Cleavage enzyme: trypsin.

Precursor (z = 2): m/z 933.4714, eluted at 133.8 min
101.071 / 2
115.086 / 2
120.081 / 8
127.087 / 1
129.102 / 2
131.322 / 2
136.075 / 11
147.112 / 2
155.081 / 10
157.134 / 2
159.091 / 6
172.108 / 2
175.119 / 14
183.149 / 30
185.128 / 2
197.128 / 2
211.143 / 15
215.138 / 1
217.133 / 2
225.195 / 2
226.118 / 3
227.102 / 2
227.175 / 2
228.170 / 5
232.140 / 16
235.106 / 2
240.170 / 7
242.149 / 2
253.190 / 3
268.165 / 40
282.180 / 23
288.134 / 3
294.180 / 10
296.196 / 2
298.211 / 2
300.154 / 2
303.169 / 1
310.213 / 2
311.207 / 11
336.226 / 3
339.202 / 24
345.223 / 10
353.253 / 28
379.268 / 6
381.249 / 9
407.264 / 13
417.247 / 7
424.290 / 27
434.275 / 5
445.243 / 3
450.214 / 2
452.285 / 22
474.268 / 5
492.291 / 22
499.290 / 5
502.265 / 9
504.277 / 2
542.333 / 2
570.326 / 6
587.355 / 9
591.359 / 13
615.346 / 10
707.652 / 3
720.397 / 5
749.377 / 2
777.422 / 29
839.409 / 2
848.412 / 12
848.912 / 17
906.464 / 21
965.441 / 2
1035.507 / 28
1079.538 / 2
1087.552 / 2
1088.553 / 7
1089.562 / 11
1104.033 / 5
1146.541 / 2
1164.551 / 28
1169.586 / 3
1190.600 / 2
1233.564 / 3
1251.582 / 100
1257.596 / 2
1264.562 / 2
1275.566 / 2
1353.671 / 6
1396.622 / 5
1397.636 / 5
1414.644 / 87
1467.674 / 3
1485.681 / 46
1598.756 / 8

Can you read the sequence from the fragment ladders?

A neutral mass of 1864.928 Da follows from the precursor at m/z 933.4714 with charge 2+.

Start at 19.018 (water plus a proton) and follow the y series from the C-terminus:
y1 175.119: +156.101 = R
y2 232.140: +57.021 = G
y3 345.223: +113.083 = L/I
y4 492.291: +147.068 = F
y5 591.359: +99.068 = V
y6 720.397: +129.038 = E
y7 777.422: +57.025 = G
y8 906.464: +129.042 = E
y9 1035.507: +129.043 = E
y10 1164.551: +129.044 = E
y11 1251.582: +87.031 = S
y12 1414.644: +163.062 = Y
y13 1485.681: +71.037 = A
y14 1598.756: +113.075 = L/I
From the final y ion to the full peptide (MH+): 267.18 = a gap that this step does not resolve

Stepping through the b ions from the N-terminus, beginning from a proton (1.007):
b(n) 268.165: +267.158 = a gap that this step does not resolve
b(n) 381.249: +113.084 = L/I
b(n) 452.285: +71.036 = A
b(n) 615.346: +163.061 = Y
b(n) 1275.566: +660.220 = a gap that this step does not resolve

Combined: [267.158 Da]LAYSEEEGEVFLGR. These steps give only the mass of each gap. Leu and Ile weigh the same, so both are written L.

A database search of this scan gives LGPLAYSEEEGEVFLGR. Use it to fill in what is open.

The gap of 267.158 is LGP, calculated 267.158.
The peptide's calculated mass is 1864.921 Da.

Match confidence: 99%
Fragment matches: 175.12 -> y1 | 232.14 -> y2 | 345.22 -> y3 | 492.29 -> y4 | 591.36 -> y5 | 720.40 -> y6 | 777.42 -> y7 | 906.46 -> y8 | 1035.51 -> y9 | 1164.55 -> y10 | 1251.58 -> y11 | 1414.64 -> y12 | 1485.68 -> y13 | 1598.76 -> y14 | 848.41 -> y15²⁺ | 268.17 -> b3 | 381.25 -> b4 | 452.29 -> b5 | 615.35 -> b6 | 1275.57 -> b12 | 1233.56 -> y11-H2O | 1396.62 -> y12-H2O | 1467.67 -> y13-H2O | 839.41 -> y15-H2O²⁺ | 434.28 -> b5-H2O | 240.17 -> a3 | 353.25 -> a4 | 424.29 -> a5 | 587.36 -> a6 | 127.09 -> int GP-CO | 155.08 -> int GP | 157.13 -> int LA-CO | 183.15 -> int PL-CO | 185.13 -> int LA | 211.14 -> int PL | 235.11 -> int AY | 282.18 -> int PLA | 339.20 -> int GPLA | 417.25 -> int VFLG | 445.24 -> int PLAY | 120.08 -> Imm-F | 136.08 -> Imm-Y | 848.91 -> y15²⁺ isotope | 1397.64 -> y12-H2O isotope